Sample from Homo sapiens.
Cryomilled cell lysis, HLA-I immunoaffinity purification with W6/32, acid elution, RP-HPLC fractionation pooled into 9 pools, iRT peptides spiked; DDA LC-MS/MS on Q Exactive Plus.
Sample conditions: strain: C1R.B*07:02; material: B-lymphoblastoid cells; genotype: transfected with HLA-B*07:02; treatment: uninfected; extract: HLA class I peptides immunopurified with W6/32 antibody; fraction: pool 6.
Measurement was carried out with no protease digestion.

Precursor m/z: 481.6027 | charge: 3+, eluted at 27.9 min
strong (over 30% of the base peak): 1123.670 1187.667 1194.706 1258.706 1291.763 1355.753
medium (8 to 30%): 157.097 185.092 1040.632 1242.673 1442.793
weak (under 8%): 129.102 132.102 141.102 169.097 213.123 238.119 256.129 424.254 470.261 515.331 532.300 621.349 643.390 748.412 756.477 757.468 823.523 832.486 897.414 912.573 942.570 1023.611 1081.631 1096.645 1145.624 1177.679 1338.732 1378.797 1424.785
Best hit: SPAM[Oxidation]QRIQGARVL (prob. 0.99)
PTMs: oxidation on M4; Formula: C60H107N21O18S; Theoretical neutral mass: 1441.7824 Da; Intensity explained: 87%; Neutral mass: 1441.786 Da; Order not shown by the fragments: G9-V12
Peak labels:
  132.102 y1
  515.331 y5
  643.390 y6
  756.477 y7
  912.573 y8
  1040.632 y9
  1187.667 y10
  1258.706 y11
  1355.753 y12
  185.092 b2
  256.129 b3
  1023.611 y9-NH3
  1123.670 y10-CH4SO
  1194.706 y11-CH4SO
  621.349 y11-NH3++
  1291.763 y12-CH4SO
  1338.732 y12-NH3
  238.119 b3-H2O
  157.097 a2
  1442.793 parent
  141.102 internal PA-CO
  169.097 internal PA